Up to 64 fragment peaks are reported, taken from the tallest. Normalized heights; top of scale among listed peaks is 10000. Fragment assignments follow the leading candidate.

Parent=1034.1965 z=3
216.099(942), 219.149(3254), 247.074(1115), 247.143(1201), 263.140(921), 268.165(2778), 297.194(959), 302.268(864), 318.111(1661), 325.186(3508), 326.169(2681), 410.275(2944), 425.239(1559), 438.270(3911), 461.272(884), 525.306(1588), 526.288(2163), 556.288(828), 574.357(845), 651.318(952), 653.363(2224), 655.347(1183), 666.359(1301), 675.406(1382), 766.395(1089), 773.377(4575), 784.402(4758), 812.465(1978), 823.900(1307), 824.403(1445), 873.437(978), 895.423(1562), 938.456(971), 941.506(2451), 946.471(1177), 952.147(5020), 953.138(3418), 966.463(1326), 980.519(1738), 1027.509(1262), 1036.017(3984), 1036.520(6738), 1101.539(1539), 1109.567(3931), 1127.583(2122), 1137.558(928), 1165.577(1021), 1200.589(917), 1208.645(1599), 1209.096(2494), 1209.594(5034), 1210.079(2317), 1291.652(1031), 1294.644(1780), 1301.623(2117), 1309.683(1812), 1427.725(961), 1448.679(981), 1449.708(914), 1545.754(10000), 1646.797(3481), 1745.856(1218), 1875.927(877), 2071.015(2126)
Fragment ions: {"internal-NT": 216.099, "a2": 219.149, "b2": 247.143, "internal-PGL": 268.165, "internal-PGLG": 325.186, "internal-PVE": 326.169, "internal-PVEV": 425.239, "internal-PGLGI": 438.270, "y4": 461.272, "internal-PGLGIS": 525.306, "internal-PVEVT": 526.288, "y5": 574.357, "y10++": 651.318, "y6": 675.406, "y12++": 773.377, "y7": 812.465, "y13++": 823.900, "y13++ 13C": 824.403, "y14++": 873.437, "y8": 941.506, "y26+++": 952.147, "y17-NH3++": 1027.509, "y17++": 1036.017, "y17++ 13C": 1036.520, "y18++": 1101.539, "b12-H2O": 1109.567, "b12": 1127.583, "y20++": 1165.577, "y21-NH3++": 1200.589, "b13-H2O": 1208.645, "y21++": 1209.096, "y21++ 13C": 1209.594, "y10": 1301.623, "y26++": 1427.725, "y11": 1448.679, "y12": 1545.754, "y13": 1646.797, "y14": 1745.856, "y17": 2071.015}
Peptide call: FVPGLGISGAMPVEVTPFC[+71.0371]WEHTLNTVK
Assignment confidence: 75%
Also possible: something unlisted (25%)
Neutral mass: 3099.568 Da

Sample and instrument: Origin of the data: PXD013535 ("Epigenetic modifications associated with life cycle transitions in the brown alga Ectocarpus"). The biological material was derived from Ectocarpus siliculosus. The sample: strain: Ec32; material: histones from isolated nuclei; extract: acid-extracted histones, SDS-PAGE gel band, protease digest. Enzymatic digestion was performed using trypsin. Fragment spectra were generated by HCD and measured on Q Exactive HF-X.